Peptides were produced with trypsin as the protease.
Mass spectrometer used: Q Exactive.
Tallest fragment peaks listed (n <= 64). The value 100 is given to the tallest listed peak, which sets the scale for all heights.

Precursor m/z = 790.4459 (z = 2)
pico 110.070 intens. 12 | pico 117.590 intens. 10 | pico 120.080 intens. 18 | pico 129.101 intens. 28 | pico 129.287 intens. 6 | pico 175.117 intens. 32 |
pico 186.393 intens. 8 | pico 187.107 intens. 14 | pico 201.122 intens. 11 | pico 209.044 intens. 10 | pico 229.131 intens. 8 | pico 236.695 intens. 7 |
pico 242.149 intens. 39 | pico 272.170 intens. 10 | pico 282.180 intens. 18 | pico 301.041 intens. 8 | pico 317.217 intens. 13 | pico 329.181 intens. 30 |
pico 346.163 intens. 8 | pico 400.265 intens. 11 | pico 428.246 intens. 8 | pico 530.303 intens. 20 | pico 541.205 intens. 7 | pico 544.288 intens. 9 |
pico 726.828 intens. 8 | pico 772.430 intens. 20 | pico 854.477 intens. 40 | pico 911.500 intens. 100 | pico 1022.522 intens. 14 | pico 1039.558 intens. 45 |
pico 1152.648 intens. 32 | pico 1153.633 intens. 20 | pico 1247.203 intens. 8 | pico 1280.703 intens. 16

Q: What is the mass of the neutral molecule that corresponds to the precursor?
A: First m/z − 1.00728, then × 2: 1578.877 Da.

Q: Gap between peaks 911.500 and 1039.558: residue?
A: A difference of 128.058 is observed; it matches glutamine (Q), residue mass 128.059.

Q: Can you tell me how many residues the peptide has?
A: Peptide length = 14 residues.

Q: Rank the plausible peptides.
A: {"VSLQLQGPQVNQLR": "confident"}

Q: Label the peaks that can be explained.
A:
| m/z | ion |
|---|---|
| 175.117 | y1 |
| 187.107 | b2 |
| 201.122 | internal SL |
| 242.149 | internal LQ |
| 282.180 | b3-H2O |
| 329.181 | internal SLQ |
| 428.246 | b4 |
| 530.303 | y4 |
| 854.477 | y7 |
| 911.500 | y8 |
| 1022.522 | y9-NH3 |
| 1039.558 | y9 |
| 1152.648 | y10 |
| 1280.703 | y11 |

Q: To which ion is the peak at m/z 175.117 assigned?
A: The signal at m/z 175.117 is annotated y1: the last residue (R), charge 1+.

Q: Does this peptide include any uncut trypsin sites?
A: No, none.

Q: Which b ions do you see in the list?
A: b2 and b4.